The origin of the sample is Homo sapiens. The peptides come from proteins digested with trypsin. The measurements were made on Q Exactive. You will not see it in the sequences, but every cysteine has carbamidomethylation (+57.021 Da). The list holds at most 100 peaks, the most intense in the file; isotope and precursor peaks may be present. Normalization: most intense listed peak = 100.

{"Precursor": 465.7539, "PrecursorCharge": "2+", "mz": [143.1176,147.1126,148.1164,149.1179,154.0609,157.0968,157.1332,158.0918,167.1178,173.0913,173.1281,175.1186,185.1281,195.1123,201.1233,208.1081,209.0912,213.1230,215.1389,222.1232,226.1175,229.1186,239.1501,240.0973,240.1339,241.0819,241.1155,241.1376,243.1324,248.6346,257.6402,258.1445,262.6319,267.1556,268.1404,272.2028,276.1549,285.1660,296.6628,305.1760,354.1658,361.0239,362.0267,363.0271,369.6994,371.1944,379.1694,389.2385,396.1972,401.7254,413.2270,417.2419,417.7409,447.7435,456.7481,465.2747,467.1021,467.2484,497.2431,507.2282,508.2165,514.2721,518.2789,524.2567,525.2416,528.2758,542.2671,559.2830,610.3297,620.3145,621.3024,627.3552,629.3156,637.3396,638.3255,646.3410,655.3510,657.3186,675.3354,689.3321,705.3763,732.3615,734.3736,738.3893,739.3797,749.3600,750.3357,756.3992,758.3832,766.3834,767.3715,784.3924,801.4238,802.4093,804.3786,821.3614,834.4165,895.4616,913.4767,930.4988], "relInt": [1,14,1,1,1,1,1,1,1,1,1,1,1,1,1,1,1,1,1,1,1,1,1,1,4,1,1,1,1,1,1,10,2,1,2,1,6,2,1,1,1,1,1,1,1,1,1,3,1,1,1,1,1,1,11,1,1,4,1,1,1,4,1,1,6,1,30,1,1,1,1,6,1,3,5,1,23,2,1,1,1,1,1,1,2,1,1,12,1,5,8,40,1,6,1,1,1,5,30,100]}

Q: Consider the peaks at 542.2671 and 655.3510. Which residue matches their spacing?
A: The gap is 113.0839, which matches leucine or isoleucine (L/I), residue mass 113.0841.

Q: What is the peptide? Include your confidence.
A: QRQELEK
Estimated confidence: near certain

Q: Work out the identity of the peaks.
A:
147.1126  y1
148.1164  y1 isotope
149.1179  y1 2nd isotope
215.1389  int EL-CO
243.1324  int EL
258.1445  y2-H2O
262.6319  b4-H2O++
267.1556  b2-H2O
268.1404  b2-NH3
276.1549  y2
285.1660  b2
371.1944  int QEL
389.2385  y3
396.1972  b3-NH3
401.7254  y6++
413.2270  b3
456.7481  precursor-H2O++
514.2721  a4
518.2789  y4
524.2567  b4-H2O
525.2416  b4-NH3
542.2671  b4
627.3552  a5
629.3156  y5-NH3
637.3396  b5-H2O
638.3255  b5-NH3
646.3410  y5
655.3510  b5
756.3992  a6
766.3834  b6-H2O
767.3715  b6-NH3
784.3924  b6
930.4988  precursor

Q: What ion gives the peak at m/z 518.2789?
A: You are looking at y4 at m/z 518.2789, which corresponds to the last 4 residues (ELEK), charge 1+.

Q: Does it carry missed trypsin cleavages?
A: 1: after R2.

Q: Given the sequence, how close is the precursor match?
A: From the calculated m/z, 465.7538, an error of +0.2 ppm follows.

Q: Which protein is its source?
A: Myosin-9 (MYH9, P35579), residues 1042 to 1048.